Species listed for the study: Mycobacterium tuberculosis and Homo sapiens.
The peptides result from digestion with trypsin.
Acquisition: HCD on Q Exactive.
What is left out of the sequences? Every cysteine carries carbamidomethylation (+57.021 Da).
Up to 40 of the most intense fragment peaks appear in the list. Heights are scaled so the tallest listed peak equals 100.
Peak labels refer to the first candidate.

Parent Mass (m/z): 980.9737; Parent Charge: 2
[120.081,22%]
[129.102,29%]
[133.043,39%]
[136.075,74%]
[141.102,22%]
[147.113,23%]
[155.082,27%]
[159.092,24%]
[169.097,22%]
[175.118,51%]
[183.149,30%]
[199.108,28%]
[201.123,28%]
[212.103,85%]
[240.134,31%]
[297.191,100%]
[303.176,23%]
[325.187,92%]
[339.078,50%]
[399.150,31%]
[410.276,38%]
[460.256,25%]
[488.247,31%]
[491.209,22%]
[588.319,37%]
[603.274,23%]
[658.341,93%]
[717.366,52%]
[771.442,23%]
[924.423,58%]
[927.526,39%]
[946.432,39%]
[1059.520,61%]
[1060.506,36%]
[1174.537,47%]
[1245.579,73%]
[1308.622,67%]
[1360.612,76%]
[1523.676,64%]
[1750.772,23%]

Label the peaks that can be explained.
175.118: y1
303.176: y2
588.319: y4
717.366: y5
946.432: y7
1059.520: y8
1174.537: y9
1245.579: y10
1360.612: y11
1523.676: y12
1750.772: y15
924.423: y16(2+)
325.187: b4
183.149: a2
297.191: a4
155.082: PG internal
212.103: PGG internal
488.247: PGGIY internal
603.274: PGGIYD internal
136.075: imm(Y)
159.092: imm(W)

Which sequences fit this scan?
IPGGIYDADLNDEWVQR
Confidence: high, 99%